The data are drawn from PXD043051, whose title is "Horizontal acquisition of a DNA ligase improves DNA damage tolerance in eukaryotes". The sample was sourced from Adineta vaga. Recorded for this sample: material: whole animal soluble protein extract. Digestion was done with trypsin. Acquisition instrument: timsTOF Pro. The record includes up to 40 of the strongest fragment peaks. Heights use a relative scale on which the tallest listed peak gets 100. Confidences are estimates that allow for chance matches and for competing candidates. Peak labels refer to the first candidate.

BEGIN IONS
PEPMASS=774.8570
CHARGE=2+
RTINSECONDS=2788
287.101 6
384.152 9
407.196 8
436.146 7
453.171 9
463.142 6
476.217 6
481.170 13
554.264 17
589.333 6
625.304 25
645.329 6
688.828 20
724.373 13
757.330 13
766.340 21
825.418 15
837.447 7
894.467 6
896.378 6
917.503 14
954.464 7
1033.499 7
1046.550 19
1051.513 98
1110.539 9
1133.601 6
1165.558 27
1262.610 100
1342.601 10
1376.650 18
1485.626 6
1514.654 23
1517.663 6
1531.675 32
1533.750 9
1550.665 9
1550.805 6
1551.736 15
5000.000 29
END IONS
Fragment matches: 287.101 (b3), 384.152 (b4), 407.196 (y3), 481.170 (b5-NH3), 554.264 (y4), 625.304 (y5), 645.329 (int. PETVAF), 688.828 (y12^2), 724.373 (y6), 766.340 (prec-NH3^2), 825.418 (y7), 954.464 (y8), 1033.499 (y9-H2O), 1051.513 (y9), 1165.558 (y10), 1262.610 (y11), 1376.650 (y12)
Best hit: GDNPNPETVAFMEK - 0.99
Modified residues: none
Formula: C66H101N17O24S
Precursor mass error: +4.4 ppm
Intensity explained: 61%
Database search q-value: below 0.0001